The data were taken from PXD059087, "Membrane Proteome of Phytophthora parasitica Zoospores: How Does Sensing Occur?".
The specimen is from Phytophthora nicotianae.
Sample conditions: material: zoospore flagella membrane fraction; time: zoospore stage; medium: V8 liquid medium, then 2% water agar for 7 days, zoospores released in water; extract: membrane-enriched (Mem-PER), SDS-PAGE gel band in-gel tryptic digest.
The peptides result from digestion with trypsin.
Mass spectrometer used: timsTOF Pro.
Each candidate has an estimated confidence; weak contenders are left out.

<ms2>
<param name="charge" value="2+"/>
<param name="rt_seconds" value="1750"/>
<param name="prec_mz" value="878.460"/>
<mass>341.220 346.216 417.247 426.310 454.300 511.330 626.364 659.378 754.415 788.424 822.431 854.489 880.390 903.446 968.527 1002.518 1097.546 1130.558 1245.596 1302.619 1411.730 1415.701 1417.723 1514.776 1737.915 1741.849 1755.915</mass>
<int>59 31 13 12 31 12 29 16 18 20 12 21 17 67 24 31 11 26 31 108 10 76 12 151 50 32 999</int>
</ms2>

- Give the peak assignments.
  417.247 is y4; 659.378 is y6; 788.424 is y7; 903.446 is y8; 1002.518 is y9; 1130.558 is y10; 1245.596 is y11; 1302.619 is y12; 1415.701 is y13; 1514.776 is y14; 341.220 is b3; 454.300 is b4; 511.330 is b5; 754.415 is b7; 1097.546 is b10; 426.310 is a4; 1755.915 is precursor

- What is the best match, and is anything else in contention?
  LQVIGDQVDEELAAQK (99%)

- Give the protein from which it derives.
  Hexose transporter 1 (AM587_10001966, A0A0W8CR14), residues 259 to 274; the same sequence is also encoded elsewhere (other genes: 11).

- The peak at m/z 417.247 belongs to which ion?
  It is y4 at m/z 417.247: the last 4 residues (AAQK), charge 1+.

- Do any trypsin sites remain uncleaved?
  Missed cleavages: none.

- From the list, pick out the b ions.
  b3, b4, b5, b7 and b10.